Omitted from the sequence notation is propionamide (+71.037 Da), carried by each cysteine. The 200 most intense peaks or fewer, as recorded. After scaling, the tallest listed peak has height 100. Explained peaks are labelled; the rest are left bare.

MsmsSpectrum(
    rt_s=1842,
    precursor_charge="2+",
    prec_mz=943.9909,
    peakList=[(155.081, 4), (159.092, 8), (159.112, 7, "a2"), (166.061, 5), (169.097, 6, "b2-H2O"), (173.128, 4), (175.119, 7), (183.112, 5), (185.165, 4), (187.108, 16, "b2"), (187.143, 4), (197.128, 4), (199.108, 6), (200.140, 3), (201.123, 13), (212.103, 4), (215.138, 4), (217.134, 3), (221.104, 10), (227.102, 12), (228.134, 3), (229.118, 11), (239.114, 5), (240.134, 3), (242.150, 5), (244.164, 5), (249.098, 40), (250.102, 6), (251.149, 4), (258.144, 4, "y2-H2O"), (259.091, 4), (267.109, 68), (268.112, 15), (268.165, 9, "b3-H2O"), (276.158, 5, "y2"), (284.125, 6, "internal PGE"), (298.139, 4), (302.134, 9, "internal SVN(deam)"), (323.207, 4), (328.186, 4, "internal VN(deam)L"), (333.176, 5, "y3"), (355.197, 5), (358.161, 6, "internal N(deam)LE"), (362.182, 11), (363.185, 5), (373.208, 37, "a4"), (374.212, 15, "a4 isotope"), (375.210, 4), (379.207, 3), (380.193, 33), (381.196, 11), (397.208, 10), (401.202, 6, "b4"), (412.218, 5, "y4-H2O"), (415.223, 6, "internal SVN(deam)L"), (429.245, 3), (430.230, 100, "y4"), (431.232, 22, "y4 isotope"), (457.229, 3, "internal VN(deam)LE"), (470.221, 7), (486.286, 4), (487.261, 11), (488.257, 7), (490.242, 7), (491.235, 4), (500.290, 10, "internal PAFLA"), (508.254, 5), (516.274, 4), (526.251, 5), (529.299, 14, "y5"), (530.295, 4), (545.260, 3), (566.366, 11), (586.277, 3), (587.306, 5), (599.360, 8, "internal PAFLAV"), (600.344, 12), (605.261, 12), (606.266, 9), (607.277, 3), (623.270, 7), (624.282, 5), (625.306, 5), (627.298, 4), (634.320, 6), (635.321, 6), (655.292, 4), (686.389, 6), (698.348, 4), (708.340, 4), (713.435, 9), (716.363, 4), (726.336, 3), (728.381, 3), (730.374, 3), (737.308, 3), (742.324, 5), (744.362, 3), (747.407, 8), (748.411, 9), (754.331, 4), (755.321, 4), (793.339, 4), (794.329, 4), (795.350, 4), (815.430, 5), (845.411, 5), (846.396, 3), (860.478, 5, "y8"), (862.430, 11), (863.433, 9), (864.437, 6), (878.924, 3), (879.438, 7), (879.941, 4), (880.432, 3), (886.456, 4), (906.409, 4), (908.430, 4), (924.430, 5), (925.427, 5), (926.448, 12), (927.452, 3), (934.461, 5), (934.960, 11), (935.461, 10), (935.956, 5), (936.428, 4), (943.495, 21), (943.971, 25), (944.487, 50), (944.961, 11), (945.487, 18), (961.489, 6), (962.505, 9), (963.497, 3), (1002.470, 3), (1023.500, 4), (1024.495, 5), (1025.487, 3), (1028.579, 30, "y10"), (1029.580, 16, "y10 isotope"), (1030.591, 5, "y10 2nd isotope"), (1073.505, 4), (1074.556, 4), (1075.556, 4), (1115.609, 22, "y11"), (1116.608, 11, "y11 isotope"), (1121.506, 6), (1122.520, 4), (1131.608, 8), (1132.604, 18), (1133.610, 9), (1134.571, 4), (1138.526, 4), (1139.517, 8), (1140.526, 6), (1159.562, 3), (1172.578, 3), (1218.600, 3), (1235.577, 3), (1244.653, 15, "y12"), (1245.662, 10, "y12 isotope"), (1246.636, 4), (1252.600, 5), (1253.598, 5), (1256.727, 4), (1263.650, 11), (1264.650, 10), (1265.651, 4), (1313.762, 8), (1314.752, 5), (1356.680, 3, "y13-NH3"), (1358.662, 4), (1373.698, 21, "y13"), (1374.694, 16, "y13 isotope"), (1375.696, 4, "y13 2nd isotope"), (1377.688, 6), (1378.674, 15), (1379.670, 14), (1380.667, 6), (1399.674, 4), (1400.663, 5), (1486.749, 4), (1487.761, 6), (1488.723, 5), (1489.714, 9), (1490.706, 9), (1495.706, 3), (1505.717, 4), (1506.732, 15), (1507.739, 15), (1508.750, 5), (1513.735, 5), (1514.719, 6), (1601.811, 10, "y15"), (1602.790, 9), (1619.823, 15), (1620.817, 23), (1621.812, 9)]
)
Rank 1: VSVN(deam)LEESPAFLAVPGEK [very high, 98%]
Elemental formula: C85H135N19O29; Calculated monoisotopic mass: 1885.9673 Da; Error: -0.0 ppm; Explained intensity: 28%; Order not shown by the fragments: V1-S2, P9-A10, F11-A13, E17-K18

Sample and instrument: For digestion, trypsin was used. Measured on Orbitrap Exploris 240 (HCD).